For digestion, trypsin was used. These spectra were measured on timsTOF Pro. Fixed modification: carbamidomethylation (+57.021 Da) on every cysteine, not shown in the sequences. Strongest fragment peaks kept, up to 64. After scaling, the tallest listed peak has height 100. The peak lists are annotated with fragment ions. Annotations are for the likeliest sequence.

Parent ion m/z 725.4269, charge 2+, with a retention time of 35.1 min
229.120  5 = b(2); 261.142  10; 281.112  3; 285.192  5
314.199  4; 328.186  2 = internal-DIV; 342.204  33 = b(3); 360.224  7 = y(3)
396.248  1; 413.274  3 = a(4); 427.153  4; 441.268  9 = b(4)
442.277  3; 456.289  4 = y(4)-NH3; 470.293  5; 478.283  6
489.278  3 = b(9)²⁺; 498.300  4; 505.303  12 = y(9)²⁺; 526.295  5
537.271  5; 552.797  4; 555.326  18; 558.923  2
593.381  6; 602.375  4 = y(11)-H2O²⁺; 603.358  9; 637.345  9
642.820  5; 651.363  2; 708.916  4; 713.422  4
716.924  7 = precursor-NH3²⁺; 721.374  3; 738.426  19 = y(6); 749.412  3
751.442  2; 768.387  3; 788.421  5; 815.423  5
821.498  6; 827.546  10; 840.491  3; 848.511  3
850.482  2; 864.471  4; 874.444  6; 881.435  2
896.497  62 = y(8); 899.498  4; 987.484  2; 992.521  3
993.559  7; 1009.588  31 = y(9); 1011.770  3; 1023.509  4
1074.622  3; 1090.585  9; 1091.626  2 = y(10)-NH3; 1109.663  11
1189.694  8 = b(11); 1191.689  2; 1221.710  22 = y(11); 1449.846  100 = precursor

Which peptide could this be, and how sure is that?
LDIVIGTHQLVNK
Assignment confidence: very high
Could also be: none found

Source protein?
Transcription-repair-coupling factor (mfd, A0A1J7CSH5), residues 665 to 677.